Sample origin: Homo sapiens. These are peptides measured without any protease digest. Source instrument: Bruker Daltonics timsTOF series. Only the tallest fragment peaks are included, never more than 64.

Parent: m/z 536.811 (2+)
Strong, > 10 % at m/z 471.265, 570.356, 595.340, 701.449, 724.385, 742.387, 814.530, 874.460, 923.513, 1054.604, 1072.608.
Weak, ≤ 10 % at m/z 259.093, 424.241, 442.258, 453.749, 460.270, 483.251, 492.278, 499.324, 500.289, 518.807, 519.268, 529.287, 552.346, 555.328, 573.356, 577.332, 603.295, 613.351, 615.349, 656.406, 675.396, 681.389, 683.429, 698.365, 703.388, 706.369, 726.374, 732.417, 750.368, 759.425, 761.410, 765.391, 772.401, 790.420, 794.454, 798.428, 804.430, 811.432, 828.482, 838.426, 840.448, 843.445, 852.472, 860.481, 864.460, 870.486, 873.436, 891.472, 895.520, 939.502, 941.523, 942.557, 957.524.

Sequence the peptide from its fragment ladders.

The neutral mass of the precursor (m/z 536.811, 2+) is 1071.607 Da.

Series: y; read from: C-terminus; start: water plus a proton (19.018):
y 460.270: +441.252 = unidentified residues
y 573.356: +113.086 = L/I
y 701.449: +128.093 = K
y 814.530: +113.081 = L/I
From the last y ion to the intact peptide (MH+): 258.08 = perhaps E + E

b series | from N-terminus | start H+ (1.007):
b2 259.093: +258.086 = perhaps E + E
b 613.351: +354.258 = unidentified residues
b 742.387: +129.036 = E
b 870.486: +128.099 = K
b 941.523: +71.037 = A
Delta mass, final b ion to full peptide (MH+ minus water): 113.08 = L/I

Combined: <258.086>LKLEKAL. These steps give only the mass of each gap. Each L may be isoleucine.

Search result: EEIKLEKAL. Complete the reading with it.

The gap of 258.086 is EE, calculated 258.085.
The whole peptide comes to 1071.618 Da, against 1071.607 measured.

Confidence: confident
Identified fragments: y(4) = 460.270 | y(5) = 573.356 | y(6) = 701.449 | y(7) = 814.530 | b(2) = 259.093 | b(5) = 613.351 | b(6) = 742.387 | b(7) = 870.486 | b(8) = 941.523 | b(8)^2+ = 471.265 | y(4)-H2O = 442.258 | b(5)-H2O = 595.340 | b(6)-H2O = 724.385 | b(7)-H2O = 852.472 | b(8)-H2O = 923.513 | parent = 1072.608 | internal-KLEK = 499.324